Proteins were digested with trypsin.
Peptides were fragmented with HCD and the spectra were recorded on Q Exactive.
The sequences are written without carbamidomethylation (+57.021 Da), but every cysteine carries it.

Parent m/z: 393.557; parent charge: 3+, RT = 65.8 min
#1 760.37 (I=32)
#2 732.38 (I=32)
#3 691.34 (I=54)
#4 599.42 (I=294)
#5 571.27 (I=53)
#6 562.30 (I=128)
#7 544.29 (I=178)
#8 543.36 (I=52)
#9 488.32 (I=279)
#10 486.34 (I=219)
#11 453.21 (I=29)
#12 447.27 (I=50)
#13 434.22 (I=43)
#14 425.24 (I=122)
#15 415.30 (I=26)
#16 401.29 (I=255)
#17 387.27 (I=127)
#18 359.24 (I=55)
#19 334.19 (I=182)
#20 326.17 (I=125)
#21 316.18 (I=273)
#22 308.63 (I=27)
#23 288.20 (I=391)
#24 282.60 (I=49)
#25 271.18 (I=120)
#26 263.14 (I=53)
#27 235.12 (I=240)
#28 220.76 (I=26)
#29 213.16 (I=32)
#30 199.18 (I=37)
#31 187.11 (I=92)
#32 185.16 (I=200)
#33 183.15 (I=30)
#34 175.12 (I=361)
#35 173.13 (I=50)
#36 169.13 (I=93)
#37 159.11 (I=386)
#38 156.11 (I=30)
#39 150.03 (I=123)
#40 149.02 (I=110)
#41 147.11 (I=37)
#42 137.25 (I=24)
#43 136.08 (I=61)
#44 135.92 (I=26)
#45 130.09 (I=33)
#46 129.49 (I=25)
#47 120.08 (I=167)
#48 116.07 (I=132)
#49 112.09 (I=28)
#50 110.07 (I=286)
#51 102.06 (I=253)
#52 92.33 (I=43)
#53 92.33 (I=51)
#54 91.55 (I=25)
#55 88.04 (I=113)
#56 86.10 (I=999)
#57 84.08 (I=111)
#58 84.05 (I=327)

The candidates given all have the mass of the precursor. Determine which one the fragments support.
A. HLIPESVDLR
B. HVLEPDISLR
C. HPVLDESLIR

The answer is HPVLDESLIR, option C. Matching the b and y ions to the spectrum gives 2 for A, 4 for B and 10 for C.

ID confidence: 99%
Fragment matches: imm L/I at 86.10 | y2 at 288.20 | y1 at 175.12 | imm E-H2O at 84.05 | imm H at 110.07 | y4 at 488.32 | b3-H2O at 316.18 | y3 at 401.29 | imm E at 102.06 | b2 at 235.12 | internal-VL-CO at 185.16 | b3 at 334.19 | b5-H2O at 544.29 | b5 at 562.30 | internal-PVLD at 425.24 | y2-NH3 at 271.18 | imm D at 88.04 | b6 at 691.34 | b4 at 447.27 | b7-H2O at 760.37 | internal-VL at 213.16 | y6 at 732.38 | imm R-NH3 at 112.09